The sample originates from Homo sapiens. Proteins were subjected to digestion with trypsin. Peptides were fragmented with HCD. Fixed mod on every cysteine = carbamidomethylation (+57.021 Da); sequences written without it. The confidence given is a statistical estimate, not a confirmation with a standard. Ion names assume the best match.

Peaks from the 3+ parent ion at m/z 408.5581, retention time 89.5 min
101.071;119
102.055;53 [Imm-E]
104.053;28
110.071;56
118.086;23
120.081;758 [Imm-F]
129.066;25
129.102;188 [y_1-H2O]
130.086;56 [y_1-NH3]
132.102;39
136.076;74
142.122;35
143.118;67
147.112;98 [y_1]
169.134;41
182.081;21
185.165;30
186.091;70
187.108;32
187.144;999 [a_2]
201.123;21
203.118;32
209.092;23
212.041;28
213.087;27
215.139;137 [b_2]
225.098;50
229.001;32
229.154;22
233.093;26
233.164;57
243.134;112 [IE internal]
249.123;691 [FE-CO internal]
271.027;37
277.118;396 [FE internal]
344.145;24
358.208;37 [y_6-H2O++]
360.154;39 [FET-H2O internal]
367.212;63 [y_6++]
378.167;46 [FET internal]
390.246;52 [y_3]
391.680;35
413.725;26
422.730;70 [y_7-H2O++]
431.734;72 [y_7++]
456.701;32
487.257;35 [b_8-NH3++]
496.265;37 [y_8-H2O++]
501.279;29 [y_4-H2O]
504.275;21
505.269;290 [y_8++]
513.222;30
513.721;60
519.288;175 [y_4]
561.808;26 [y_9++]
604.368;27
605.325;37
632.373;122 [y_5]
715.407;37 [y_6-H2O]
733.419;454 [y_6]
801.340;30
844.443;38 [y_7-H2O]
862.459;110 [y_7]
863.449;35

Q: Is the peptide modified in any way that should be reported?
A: None.

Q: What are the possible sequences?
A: {"TLFETIERSK": 0.99}

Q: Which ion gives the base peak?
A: The peak at m/z 187.144 is a_2: the first 2 residues (TL), charge 1+, minus CO.

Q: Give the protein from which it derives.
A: Dimethyladenosine transferase 2, mitochondrial (TFB2M, Q9H5Q4), residues 372 to 381.

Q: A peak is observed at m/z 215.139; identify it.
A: Ion: b_2. m/z: 215.139. Corresponds to the first 2 residues (TL), charge 1+.